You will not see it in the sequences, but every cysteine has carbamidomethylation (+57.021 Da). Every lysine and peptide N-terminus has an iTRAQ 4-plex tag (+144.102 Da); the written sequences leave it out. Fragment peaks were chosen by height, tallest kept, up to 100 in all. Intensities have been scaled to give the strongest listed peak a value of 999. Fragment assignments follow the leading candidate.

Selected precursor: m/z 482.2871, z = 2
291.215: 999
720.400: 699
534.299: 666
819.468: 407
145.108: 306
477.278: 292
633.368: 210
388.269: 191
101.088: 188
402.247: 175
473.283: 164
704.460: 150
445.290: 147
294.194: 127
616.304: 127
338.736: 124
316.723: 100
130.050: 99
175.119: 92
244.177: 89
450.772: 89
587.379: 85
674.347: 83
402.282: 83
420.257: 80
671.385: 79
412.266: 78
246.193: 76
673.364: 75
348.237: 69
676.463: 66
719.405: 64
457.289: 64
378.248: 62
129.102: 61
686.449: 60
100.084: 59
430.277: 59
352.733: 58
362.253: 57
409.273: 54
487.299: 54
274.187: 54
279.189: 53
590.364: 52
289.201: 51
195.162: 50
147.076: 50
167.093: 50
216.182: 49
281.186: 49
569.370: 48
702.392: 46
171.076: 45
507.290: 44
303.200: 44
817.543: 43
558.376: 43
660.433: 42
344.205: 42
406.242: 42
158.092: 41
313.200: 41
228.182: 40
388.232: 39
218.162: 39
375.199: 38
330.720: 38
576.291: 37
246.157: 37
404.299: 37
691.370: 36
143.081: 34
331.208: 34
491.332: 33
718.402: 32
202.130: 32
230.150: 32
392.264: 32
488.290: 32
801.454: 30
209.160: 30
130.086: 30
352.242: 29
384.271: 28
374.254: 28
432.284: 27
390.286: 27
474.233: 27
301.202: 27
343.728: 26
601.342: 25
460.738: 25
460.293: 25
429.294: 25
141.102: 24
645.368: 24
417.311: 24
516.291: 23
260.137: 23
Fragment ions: 291.215 (y1 +K); 420.257 (y2 +E); 477.278 (y3 +G); 534.299 (y4 +G); 633.368 (y5 +V); 720.400 (y6 +S); 244.177 (b1 +V); 331.208 (b2 +S); 430.277 (b3 +V); 487.299 (b4 +G); 673.364 (b6 +GE); 274.187 (y1-NH3); 402.247 (y2-H2O); 516.291 (y4-H2O); 702.392 (y6-H2O); 313.200 (b2-H2O); 412.266 (b3-H2O); 216.182 (a1); 402.282 (a3); 645.368 (a6); 473.283 (p-H2O++); 145.108 (tag ion)
Sequences that fit:
#1 VSVGGEK (firm)
Modifications: only the fixed ones
Molecular formula: C36[13C]6H74N10[15N]2O13
Theoretical neutral mass: 962.5640 Da
Matched intensity: 48%
Backbone bonds with an ion: 6 of 6
From protein: Complement factor B (CFB, P00751)
Location: 539-545
Protein's organism: Homo sapiens
Order not fixed by the main ion series: none

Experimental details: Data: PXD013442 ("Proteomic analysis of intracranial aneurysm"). The material is from Homo sapiens. Sample conditions: material: brain vessel tissue; groups in itraq mix: control and three intracranial aneurysm subgroups (pooled). The digest was prepared with trypsin. The peptide ions were fragmented by HCD; the mass spectrometer was LTQ Orbitrap.